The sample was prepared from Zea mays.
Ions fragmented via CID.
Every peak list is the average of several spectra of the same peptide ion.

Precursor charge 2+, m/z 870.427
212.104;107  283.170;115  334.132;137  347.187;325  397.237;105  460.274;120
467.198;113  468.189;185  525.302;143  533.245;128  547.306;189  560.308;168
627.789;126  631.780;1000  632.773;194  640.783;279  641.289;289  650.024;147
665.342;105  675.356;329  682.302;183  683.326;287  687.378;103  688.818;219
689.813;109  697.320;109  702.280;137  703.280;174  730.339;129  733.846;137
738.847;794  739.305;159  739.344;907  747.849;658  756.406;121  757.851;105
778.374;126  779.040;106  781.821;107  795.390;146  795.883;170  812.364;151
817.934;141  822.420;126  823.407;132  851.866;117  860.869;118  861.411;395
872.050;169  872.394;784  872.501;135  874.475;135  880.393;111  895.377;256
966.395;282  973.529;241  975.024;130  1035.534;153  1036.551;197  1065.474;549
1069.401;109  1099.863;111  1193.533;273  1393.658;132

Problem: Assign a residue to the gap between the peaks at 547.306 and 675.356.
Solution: gap=128.050; residue=glutamine (Q); residue mass=128.059

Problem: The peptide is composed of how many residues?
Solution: It contains 16 residues.

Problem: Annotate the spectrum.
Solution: y(3) +TLN = 347.19; y(4) +L = 460.27; y(5) +S = 547.31; y(6) +Q = 675.36; y(9) +QAV = 973.53; b(5) = 467.20; b(8) +WNQ = 895.38; b(9) +A = 966.40; b(10) +V = 1065.47; b(10)++ = 533.25; b(11) +Q = 1193.53; b(12)++ +S = 640.78; b(13) +L = 1393.66; b(13)++ = 697.32; b(14)++ +T = 747.85; y(7)-H2O = 756.41; b(12)-H2O++ = 631.78; b(13)-NH3++ = 688.82; b(14)-H2O++ = 738.85; b(14)-NH3++ = 739.34; b(15)-H2O++ = 795.39; b(15)-NH3++ = 795.88; parent-H2O++ = 861.41; int(SGHW) = 468.19; b(12)++ iso1 = 641.29

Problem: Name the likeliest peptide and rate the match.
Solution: NASGHWNQAVQSLTLN (0.99)

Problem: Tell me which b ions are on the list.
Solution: b5, b8, b9, b10, b11, b12, b13 and b14.

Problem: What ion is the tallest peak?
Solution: The ion b(12)-H2O++ accounts for m/z 631.780: the first 12 residues (NASGHWNQAVQS), charge 2+ after loss of water.

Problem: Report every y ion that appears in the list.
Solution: y3, y4, y5, y6 and y9.

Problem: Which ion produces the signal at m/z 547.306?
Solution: The peak at m/z 547.306 is the ion y(5), which here means the last 5 residues (SLTLN), charge 1+.